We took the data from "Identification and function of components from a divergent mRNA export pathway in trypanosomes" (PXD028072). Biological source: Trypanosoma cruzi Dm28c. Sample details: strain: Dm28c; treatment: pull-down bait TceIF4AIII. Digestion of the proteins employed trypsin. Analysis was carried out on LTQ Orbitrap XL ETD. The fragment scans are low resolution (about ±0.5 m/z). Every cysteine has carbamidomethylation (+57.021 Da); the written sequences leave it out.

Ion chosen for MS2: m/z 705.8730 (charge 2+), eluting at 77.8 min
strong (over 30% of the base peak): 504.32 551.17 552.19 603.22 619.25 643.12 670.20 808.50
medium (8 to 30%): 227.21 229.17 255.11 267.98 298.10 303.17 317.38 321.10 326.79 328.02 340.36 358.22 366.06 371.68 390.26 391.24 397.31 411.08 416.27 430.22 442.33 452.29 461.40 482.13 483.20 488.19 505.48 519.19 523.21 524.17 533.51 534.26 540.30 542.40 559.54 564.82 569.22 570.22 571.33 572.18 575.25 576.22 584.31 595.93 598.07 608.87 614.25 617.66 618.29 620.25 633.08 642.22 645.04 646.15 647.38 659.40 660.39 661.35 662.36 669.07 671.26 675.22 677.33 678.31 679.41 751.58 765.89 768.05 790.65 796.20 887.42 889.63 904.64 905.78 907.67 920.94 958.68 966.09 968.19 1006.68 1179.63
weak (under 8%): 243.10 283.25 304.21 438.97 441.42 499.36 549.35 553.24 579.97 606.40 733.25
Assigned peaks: 303.17: y3 +AGR, 416.27: y4 +L, 751.58: y7 +TSF, 808.50: y8 +G, 907.67: y9 +V, 391.24: b3 +(fo)-FSQ, 504.32: b4 +L, 603.22: b5 +V, 660.39: b6 +G, 1179.63: b11, 505.48: b4 iso1, 661.35: b6 iso1
Proposed peptide: (fo)-FSQLVGTSFLAGR (probable, 85%); alternatively anything else (outside chance, 15%)
Formula: C64H99N17O19; Theoretical neutral mass: 1409.7303 Da; Explained intensity: 16%; Bonds covered: 7 of 12